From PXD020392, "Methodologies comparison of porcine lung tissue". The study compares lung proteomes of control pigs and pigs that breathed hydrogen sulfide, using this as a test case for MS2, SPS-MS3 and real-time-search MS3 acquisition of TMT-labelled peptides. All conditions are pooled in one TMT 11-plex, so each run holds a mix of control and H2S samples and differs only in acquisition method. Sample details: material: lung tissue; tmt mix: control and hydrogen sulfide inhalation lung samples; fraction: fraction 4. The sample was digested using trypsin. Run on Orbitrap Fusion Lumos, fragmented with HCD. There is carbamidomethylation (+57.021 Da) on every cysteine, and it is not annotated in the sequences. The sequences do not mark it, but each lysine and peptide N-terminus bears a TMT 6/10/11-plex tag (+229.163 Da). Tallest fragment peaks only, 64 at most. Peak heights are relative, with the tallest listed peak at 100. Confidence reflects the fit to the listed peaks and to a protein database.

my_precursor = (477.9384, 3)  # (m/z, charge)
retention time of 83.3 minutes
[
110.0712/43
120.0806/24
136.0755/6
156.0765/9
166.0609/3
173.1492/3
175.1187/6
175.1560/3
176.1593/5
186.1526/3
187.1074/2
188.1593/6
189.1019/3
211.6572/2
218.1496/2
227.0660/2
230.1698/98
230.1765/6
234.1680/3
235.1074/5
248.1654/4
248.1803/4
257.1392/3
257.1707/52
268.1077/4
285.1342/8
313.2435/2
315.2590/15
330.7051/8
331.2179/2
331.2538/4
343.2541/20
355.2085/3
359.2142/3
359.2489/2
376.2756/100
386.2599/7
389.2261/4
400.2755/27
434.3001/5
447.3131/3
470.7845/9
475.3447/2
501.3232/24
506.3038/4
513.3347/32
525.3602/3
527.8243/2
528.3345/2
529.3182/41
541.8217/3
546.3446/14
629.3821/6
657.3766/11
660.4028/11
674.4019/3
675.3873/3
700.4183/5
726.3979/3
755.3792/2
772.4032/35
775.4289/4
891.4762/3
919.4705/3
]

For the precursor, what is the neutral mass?
1430.793 Da. Working: subtract the proton mass 1.00728 from the m/z, then multiply by 3.

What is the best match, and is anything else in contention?
1. VAM(ox)LDGSHK [95%]

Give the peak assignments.
376.2756 = y1 | 513.3347 = y2 | 257.1707 = y2++ | 657.3766 = y4 | 772.4032 = y5 | 400.2755 = b2 | 660.4028 = b4 | 775.4289 = b5 | 919.4705 = b7 | 359.2489 = y1-NH3 | 755.3792 = y5-NH3 | 891.4762 = a7 | 110.0712 = imm. H | 230.1698 = whole tag

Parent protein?
5-hydroxytryptamine receptor 2B (A0A8D0Q7K2), residues 281 to 289; the same sequence is also encoded elsewhere (other genes: 1).

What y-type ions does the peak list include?
y1, y2, y4 and y5.

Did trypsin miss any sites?
No.

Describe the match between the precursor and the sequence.
The calculated m/z comes out at 477.9392, for an error of -1.6 ppm.